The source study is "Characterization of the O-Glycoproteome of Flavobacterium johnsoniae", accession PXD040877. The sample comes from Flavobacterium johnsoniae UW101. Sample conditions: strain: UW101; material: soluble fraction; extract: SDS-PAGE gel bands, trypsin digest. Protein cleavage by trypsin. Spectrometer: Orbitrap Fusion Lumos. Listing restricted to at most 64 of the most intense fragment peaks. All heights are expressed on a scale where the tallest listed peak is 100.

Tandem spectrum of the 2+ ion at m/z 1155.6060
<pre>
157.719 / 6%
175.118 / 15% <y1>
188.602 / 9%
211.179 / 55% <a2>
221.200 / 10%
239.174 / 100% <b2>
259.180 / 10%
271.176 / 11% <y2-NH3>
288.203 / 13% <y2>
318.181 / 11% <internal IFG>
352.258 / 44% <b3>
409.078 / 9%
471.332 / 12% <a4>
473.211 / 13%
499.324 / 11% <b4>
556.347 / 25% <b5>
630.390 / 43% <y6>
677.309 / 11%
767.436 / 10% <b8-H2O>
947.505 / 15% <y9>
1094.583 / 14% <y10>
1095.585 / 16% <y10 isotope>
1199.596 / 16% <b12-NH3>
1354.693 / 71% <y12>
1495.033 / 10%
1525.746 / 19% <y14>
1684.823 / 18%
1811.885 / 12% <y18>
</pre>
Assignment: [Delta:H(2)C(2)]-IVIFGAGTGNPYFTTDTAAVLR
Probability: 90%
Modifications: an acetaldehyde adduct on the N-terminus | Monoisotopic mass: 2309.2056 Da | Precursor error: -3.5 ppm | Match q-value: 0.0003 | Source protein: Uridylate kinase (pyrH, A5FMF5) | Taxon: Flavobacterium johnsoniae | Neutral mass: 2309.197 Da